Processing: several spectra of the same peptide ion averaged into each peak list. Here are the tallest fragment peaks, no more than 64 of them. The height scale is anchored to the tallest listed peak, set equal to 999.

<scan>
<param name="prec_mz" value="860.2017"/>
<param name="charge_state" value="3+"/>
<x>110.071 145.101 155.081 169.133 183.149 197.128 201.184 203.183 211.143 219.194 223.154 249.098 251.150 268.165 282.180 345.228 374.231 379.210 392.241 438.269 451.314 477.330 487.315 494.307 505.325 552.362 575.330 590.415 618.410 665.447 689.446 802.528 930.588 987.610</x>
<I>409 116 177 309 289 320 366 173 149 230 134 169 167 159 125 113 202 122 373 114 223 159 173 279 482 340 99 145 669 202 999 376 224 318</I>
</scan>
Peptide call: (+304.21)-SLLALQGPLAAPVLQHLTK(+304.21)
Confidence: firm, 99%
Mods: an iTRAQ 8-plex tag on the N-terminus and an iTRAQ 8-plex tag on K19
Molecular formula: C105[13C]14H204N30[15N]2O30
Calculated mass: 2577.5832 Da
Bonds covered: 10 of 18
Protein: Aminomethyltransferase, mitochondrial (GDCST, O65396)
Fragment annotation: 451.314 y1, 552.362 y2, 665.447 y3, 392.241 b1, 505.325 b2, 618.410 b3, 689.446 b4, 802.528 b5, 930.588 b6, 987.610 b7, 487.315 b2-H2O, 477.330 a2, 590.415 a3, 155.081 internal GP, 169.133 internal PV-CO, 183.149 internal PL-CO, 197.128 internal PV, 211.143 internal PL, 223.154 internal HL-CO, 251.150 internal HL, 268.165 internal GPL, 282.180 internal PLA, 379.210 internal LQH, 438.269 internal PVLQ, 575.330 internal PVLQH, 110.071 H immonium

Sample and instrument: Biological source: Arabidopsis thaliana. Ions fragmented via HCD.